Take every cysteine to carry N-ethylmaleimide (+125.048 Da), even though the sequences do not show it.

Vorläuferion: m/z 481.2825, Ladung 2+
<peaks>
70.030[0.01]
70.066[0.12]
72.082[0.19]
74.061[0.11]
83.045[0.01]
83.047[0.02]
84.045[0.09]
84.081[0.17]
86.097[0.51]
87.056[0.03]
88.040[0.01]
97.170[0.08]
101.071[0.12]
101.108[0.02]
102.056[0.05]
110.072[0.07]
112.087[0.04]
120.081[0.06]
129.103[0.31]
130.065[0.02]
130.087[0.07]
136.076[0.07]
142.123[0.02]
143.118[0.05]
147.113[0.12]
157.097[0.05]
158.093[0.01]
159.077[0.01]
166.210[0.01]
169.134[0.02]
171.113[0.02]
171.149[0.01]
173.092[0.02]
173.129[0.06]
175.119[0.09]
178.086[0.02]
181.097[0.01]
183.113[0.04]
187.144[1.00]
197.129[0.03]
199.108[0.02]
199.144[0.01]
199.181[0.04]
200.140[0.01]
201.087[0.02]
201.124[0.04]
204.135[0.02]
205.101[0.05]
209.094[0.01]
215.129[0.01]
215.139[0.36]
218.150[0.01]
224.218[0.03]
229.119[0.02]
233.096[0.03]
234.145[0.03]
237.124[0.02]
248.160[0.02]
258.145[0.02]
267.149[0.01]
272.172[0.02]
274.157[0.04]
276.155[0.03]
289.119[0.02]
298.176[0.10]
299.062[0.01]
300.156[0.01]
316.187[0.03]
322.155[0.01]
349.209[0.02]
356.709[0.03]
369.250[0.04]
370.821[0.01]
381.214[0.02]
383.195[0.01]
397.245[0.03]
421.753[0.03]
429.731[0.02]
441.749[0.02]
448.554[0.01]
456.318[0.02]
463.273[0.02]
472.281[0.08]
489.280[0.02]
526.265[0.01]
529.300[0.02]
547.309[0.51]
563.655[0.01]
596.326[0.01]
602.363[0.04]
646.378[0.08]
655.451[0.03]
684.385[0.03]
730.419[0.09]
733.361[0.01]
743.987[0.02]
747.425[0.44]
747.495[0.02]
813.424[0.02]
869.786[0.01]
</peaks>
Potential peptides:
1. TLTVPTTTK, 0.99
PTMs: none; Explained intensity: 70%; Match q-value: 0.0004; Species: Drosophila melanogaster; Neutral mass: 960.550 Da; Residues the ladder does not order: T1-L2, P5-T6
Identified fragments: y1 at 147.11, y2 at 248.16, y3 at 349.21, y5 at 547.31, y5^2+ at 274.16, y6 at 646.38, y7 at 747.43, b2 at 215.14, b3 at 316.19, y1-H2O at 129.10, y1-NH3 at 130.09, y5-H2O at 529.30, y8-H2O^2+ at 421.75, b2-H2O at 197.13, b3-H2O at 298.18, b4-H2O at 397.25, a1 at 74.06, a2 at 187.14, p-H2O^2+ at 472.28, internal-PT-CO at 171.11, internal-TV-CO at 173.13, internal-PT-H2O at 181.10, internal-TV-H2O at 183.11, internal-PT at 199.11, internal-TV at 201.12, internal-PTT at 300.16, Imm-P at 70.07, Imm-V at 72.08, Imm-K-NH3 at 84.08, Imm-L/I at 86.10, Imm-K at 101.11

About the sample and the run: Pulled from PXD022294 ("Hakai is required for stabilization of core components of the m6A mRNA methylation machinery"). In terms of species, the sample is from Drosophila melanogaster. Sample details: strain: S2R+; material: cells; genotype: control knockdown (lacZ dsRNA). Protease for the digest: trypsin. Acquisition details: instrument Q Exactive Plus, fragmentation HCD.